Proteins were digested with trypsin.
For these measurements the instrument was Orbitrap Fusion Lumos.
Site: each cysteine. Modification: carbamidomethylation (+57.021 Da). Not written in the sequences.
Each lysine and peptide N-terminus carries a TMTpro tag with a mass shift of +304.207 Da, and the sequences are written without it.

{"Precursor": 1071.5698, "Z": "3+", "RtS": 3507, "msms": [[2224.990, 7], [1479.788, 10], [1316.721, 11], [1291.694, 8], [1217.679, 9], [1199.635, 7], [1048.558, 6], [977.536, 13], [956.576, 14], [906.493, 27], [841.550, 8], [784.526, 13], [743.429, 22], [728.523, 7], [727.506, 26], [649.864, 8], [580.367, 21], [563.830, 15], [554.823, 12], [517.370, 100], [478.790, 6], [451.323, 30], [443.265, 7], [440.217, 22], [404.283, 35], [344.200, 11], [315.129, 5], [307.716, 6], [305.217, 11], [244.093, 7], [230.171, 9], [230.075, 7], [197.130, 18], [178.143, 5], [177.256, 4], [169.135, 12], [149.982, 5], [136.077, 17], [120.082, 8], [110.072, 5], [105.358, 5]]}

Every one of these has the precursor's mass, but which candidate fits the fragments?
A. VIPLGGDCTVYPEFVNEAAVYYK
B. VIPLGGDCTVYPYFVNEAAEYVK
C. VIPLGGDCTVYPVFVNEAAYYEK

Select C (VIPLGGDCTVYPVFVNEAAYYEK).

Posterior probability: 0.99
Marked peaks:
- b2, 517.370
- b1, 404.283
- y1, 451.323
- y4, 906.493
- b4, 727.506
- int PLGGD, 440.217
- y3, 743.429
- y2, 580.367
- int PV, 197.130
- immonium Y, 136.077
- b7, 956.576
- b5, 784.526
- y5, 977.536
- int PV-CO, 169.135
- int PVF, 344.200
- b10, 1316.721
- whole tag, 305.217
- b11, 1479.788
- immonium F, 120.082
- b6, 841.550
- int NE, 244.093
- b9-H2O, 1199.635
- int PVFV, 443.265
- y6, 1048.558
- int NEA, 315.129